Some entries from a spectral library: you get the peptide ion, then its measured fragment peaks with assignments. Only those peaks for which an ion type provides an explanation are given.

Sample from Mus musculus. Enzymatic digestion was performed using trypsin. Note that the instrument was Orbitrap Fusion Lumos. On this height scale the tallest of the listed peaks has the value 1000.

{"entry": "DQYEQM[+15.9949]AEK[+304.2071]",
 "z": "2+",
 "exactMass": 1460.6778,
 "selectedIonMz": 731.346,
 "peaks": {"136.075": [325, "Imm-Y"], "216.097": [74, "a2"], "226.081": [70, "b2-H2O"], "227.066": [236, "b2-NH3"], "244.092": [951, "b2"], "305.214": [283, "cleaved tag"], "407.155": [171, "b3"], "451.319": [1000, "y1"], "454.743": [116, "y5-H2O²⁺"], "536.197": [62, "b4"], "562.350": [116, "y2-H2O"], "580.361": [469, "y2"], "633.388": [69, "y3-H2O"], "651.398": [542, "y3"], "734.436": [255, "y4-CH4SO"], "798.435": [67, "y4"], "862.493": [131, "y5-CH4SO"]}}
Confidence in the match: 99%